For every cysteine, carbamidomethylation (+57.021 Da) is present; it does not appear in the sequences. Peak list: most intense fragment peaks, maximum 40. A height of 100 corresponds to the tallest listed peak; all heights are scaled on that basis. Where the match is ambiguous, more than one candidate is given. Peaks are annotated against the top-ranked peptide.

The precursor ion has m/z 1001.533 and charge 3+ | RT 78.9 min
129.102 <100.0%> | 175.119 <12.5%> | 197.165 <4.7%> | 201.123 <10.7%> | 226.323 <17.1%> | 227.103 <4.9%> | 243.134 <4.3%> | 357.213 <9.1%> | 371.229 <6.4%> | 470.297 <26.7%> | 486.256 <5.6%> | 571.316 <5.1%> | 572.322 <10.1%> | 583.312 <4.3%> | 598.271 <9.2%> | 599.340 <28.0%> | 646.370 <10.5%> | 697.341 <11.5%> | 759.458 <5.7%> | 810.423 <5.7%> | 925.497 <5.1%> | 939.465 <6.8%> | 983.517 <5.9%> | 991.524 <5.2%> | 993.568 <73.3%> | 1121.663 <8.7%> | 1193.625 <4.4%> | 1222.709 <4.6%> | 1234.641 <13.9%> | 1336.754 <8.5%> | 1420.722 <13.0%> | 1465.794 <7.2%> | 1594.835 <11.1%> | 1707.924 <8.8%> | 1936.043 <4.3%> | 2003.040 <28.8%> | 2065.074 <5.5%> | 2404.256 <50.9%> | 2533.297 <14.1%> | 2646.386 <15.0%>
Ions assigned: 175.119 = y1, 646.370 = y5, 759.458 = y6, 993.568 = y8, 1121.663 = y9, 1222.709 = y10, 1336.754 = y11, 1465.794 = y12, 1594.835 = y13, 1707.924 = y14, 1936.043 = y16, 2065.074 = y17, 2404.256 = y20, 2533.297 = y21, 2646.386 = y22, 925.497 = y23(3+), 357.213 = b3, 470.297 = b4, 599.340 = b5, 1193.625 = y20-18(2+), 201.123 = a2, 227.103 = EP internal, 243.134 = LE internal, 371.229 = KLE internal, 598.271 = PLEEE internal, 697.341 = PLEEEV internal
Suggested sequence: DLKLEPLEEEVIEENTKPHIMLVQR
Confidence in the match: 99%
Molecular formula: C132H220N34O43S; Intensity explained: 61%; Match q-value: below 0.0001; Protein's organism: Rattus norvegicus; Order taken from the database: D1-L2, P6-E8, E10-V11, P18-H19, M21-Q24

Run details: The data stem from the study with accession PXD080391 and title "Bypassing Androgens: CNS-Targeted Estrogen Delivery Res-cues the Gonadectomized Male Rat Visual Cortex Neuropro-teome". The origin of the sample is Rattus norvegicus. Conditions of this sample: strain: Brown Norway; material: visual cortex; treatment: orchiectomy. Cleaved with trypsin. The experiment used Orbitrap Exploris 480 as its mass spectrometer.